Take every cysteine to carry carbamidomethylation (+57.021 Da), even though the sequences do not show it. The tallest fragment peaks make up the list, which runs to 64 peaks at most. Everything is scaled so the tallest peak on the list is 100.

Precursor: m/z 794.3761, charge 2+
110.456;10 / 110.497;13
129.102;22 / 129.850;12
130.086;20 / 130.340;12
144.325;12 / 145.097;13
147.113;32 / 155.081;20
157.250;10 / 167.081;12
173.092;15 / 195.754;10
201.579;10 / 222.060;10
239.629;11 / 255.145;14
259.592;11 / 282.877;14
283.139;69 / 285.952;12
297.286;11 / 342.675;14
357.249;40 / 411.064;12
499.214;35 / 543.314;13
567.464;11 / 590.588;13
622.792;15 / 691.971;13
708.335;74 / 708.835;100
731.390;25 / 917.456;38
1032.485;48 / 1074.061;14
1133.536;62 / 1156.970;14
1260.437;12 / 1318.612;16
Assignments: 708.84 = y14(2+) iso1, 708.34 = y14(2+), 283.14 = internal PGQ, 1133.54 = y11, 1032.49 = y10, 357.25 = y3, 917.46 = y9, 499.21 = internal PGQTN(+0.98), 147.11 = y1, 731.39 = y7, 129.10 = y1-H2O, 155.08 = b2-H2O, 130.09 = y1-NH3, 1318.61 = y13, 173.09 = b2, 543.31 = y5, 145.10 = a2
Suggested sequence: TAPGQTN(+0.98)GESTGEPIK (almost certain, 99%)
Modified residues: deamidation on N7
Chemical formula: C65H106N18O28
Error: -3.0 ppm
Bonds covered: 9 of 15
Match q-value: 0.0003
Precursor neutral mass: 1586.738 Da

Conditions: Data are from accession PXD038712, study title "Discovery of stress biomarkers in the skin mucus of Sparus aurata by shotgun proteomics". Species sampled: Sparus aurata. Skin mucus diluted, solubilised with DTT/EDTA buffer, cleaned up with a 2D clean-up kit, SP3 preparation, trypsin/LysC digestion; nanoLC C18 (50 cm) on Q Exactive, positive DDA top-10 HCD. Sample conditions: material: skin mucus; treatment: hypoxia. Protease used: trypsin. Acquisition instrument: Q Exactive.